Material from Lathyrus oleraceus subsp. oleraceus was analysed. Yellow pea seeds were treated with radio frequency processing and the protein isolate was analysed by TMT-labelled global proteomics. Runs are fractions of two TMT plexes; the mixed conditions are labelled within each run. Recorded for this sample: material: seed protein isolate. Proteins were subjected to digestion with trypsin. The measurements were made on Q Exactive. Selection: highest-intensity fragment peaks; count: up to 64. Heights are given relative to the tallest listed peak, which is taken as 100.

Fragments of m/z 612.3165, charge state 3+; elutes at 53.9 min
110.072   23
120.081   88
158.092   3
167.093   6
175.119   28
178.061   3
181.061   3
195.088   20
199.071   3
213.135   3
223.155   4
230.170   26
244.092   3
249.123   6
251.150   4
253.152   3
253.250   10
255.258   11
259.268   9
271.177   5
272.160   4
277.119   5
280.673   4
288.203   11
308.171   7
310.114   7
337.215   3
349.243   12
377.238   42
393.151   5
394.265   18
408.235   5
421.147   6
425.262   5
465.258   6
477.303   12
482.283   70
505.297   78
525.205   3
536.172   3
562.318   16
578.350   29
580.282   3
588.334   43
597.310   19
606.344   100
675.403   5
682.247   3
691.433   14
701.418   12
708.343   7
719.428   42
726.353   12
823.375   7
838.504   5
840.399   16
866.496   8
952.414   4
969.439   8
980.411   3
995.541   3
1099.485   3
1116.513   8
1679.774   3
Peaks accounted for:
110.072  immonium H
120.081  immonium F
158.092  y1-NH3
167.093  int. GH-CO
175.119  y1
195.088  int. GH
213.135  y3²⁺
223.155  int. HI-CO
230.170  whole tag
244.092  int. EN
249.123  int. FE-CO
251.150  int. HI
271.177  y2-NH3
277.119  int. FE
288.203  y2
308.171  int. GHI
310.114  int. N(+0.98)GH
349.243  a1
377.238  b1
408.235  y3-NH3
425.262  y3
465.258  y4-NH3
477.303  a2
482.283  y4
505.297  b2
578.350  a3
580.282  y5-NH3
588.334  b3-H2O
597.310  y5
606.344  b3
691.433  a4
701.418  b4-H2O
708.343  y6-H2O
719.428  b4
726.353  y6
823.375  y7-NH3
838.504  a5
840.399  y7
866.496  b5
952.414  y8-NH3
969.439  y8
995.541  b6
1099.485  y9-NH3
1116.513  y9
Top candidate: (+229.16)-FQTLFENEN(+0.98)GHIR [99%]
Mods: a TMT 6/10/11-plex tag on the N-terminus and deamidation on N9
Formula: C79[13C]4H124N21[15N]O25
Monoisotopic mass: 1833.9213 Da
Precursor error: +3.5 ppm
Explained intensity: 87%